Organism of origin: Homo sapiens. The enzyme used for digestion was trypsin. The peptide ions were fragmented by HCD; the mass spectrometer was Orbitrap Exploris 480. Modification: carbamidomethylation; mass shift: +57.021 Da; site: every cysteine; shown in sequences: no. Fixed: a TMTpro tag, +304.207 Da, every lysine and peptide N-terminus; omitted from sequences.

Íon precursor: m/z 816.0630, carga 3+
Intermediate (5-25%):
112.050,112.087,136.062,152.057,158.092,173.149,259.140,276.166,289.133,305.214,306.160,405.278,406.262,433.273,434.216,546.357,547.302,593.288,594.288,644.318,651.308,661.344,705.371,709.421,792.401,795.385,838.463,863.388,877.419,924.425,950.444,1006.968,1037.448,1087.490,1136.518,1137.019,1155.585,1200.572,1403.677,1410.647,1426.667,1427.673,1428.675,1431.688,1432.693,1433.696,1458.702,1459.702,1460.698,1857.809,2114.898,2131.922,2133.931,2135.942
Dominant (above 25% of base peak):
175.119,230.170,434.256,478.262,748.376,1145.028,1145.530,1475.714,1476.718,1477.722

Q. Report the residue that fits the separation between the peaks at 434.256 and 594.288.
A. The residue matching the gap of 160.032 is cysteine (C) with carbamidomethylation, residue mass 160.031.

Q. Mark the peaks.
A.
ion	m/z
y1 +R	175.119
y2 +M	306.160
y3 +Q	434.216
y4 +L	547.302
y5 +N	661.344
y7 +ES	877.419
y8 +C	1037.448
y10^2 +NK	792.401
b1 +E	434.256
b2 +C	594.288
b3 +G	651.308
b5 +PD	863.388
b7^2 +NK	705.371
b11^2	950.444
y1-NH3	158.092
y2-NH3	289.133
y5-NH3	644.318
a1	406.262
imm R-NH3	112.087
whole tag	305.214

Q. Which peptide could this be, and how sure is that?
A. ECGPDNKCESNLQMR (99%)
Looks chimeric with: QLYETTDTTTR (2+, m/z 816.92): y2 276.166, y4 478.262, b2 546.357, y5 593.288, b3 709.421, y7 795.385, b4 838.463, y8 924.425, y9 1087.490, b7 1155.585, y10 1200.572